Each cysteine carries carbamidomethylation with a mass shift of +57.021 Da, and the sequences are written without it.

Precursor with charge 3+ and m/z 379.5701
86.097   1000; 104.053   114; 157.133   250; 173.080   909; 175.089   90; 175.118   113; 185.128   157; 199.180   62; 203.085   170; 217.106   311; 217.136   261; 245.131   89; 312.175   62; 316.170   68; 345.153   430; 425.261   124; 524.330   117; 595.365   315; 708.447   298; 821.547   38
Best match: LAMLLAVLHR
Confidence: 0.99
Lower-ranked matches: none
Formula: C52H93N15O11S
Calculated mass: 1135.6900 Da
Intensity explained: 66%
Bonds covered: 8 of 9
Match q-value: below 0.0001
Source protein: DNA repair protein RadA (radA, Q88E24)
Precursor neutral mass: 1135.688 Da
Order not shown by the fragments: L1-A2
Marked peaks: {"86.097": "imm(L/I)", "104.053": "imm(M)", "157.133": "a2", "175.089": "internal AM-CO", "175.118": "y1", "185.128": "b2", "203.085": "internal AM", "217.136": "internal ML-CO", "245.131": "internal ML", "312.175": "y2", "316.170": "b3", "425.261": "y3", "524.330": "y4", "595.365": "y5", "708.447": "y6", "821.547": "y7"}

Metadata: Sample: Pseudomonas putida KT2440. The protein sample was treated with trypsin for digestion. Instrument: LTQ Orbitrap XL.